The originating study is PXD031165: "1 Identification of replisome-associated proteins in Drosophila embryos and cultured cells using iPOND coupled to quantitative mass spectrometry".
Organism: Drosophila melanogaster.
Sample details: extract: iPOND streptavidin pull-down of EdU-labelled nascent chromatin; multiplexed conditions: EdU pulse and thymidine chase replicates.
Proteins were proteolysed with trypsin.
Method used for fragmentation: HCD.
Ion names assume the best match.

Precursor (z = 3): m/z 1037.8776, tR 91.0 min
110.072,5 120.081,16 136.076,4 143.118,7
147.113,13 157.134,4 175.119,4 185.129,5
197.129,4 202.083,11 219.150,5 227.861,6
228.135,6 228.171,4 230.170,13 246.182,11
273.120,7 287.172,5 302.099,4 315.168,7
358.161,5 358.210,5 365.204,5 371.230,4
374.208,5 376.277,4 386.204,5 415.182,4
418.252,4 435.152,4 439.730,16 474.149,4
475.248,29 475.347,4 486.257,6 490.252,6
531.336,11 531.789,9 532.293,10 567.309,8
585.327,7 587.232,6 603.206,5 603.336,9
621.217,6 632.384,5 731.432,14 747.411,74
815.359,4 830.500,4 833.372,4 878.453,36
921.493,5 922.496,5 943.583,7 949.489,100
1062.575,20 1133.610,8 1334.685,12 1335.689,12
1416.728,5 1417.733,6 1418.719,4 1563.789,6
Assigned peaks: imm. F = 120.081, internal AI-CO = 157.134, internal AI = 185.129, internal SGG = 202.083, internal GGI = 228.135, whole tag = 230.170, internal ASGG = 273.120, internal DDA = 302.099, internal SGGI = 315.168, y3-H2O = 358.161, y4-H2O^2 = 358.210, internal DADL = 415.182, b2 = 418.252, internal FGDD = 435.152, b3 = 531.336, b4 = 632.384, b5 = 747.411, b6 = 878.453, a7 = 921.493, a7 iso1 = 922.496, b7 = 949.489, b8 = 1062.575, b9 = 1133.610, b12 = 1334.685, b12 iso1 = 1335.689, y11 = 1418.719
Assignment: (+229.16)-STLTDMAIASGGIVFGDDADLVK(+229.16)LED
Chance of being right: 90%
Modifications: a TMT 6/10/11-plex tag on the N-terminus and a TMT 6/10/11-plex tag on K23
Chemical formula: C130[13C]8H225N29[15N]2O47S
Monoisotopic mass: 3110.6099 Da
Precursor mass error: +0.3 ppm
Bonds covered: 10 of 25
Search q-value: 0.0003
Protein match: Heat shock protein 60A (Hsp60A, O02649)
Measured neutral mass: 3110.611 Da
Specificity: one end was not made by the enzyme
Order taken from the database: S1-T2, S10-G12, I13-F15, G16-D26